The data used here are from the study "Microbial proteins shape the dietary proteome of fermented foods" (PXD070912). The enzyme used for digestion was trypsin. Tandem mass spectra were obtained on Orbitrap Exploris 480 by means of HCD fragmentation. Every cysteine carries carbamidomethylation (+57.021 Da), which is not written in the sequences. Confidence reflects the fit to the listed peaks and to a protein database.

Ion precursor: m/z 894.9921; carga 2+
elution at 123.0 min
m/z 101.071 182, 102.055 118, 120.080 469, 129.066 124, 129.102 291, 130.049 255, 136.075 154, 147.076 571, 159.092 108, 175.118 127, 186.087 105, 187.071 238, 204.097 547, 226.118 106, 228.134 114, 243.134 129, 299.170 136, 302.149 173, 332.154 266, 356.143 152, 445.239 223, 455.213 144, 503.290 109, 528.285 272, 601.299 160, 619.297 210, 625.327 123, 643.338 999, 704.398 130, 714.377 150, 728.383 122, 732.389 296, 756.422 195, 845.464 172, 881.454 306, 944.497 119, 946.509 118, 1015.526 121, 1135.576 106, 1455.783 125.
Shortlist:
1) ATFLEGIITSLPTLGAGQ (almost certain, 99%)
Chemical formula: C81H133N19O26
Theoretical neutral mass: 1787.9669 Da
Explained intensity: 72%
Cleavages seen: 10 of 17
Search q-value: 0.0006
Termini: one end was not made by the enzyme
Fragment ions: 101.071 Q immonium, 102.055 E immonium, 120.080 F immonium, 129.066 y1-H2O+, 130.049 y1-NH3+, 147.076 y1+, 186.087 y2-H2O+, 187.071 y2-NH3+, 204.097 y2+, 243.134 LE internal, 299.170 LGAG internal, 302.149 b3-H2O+, 332.154 y4+, 445.239 y5+, 601.299 b6-H2O+, 619.297 b6+, 625.327 y7-H2O+, 643.338 y7+, 704.398 a7+, 714.377 b7-H2O+, 732.389 b7+, 756.422 y8+, 845.464 b8+, 944.497 y10+, 946.509 b9+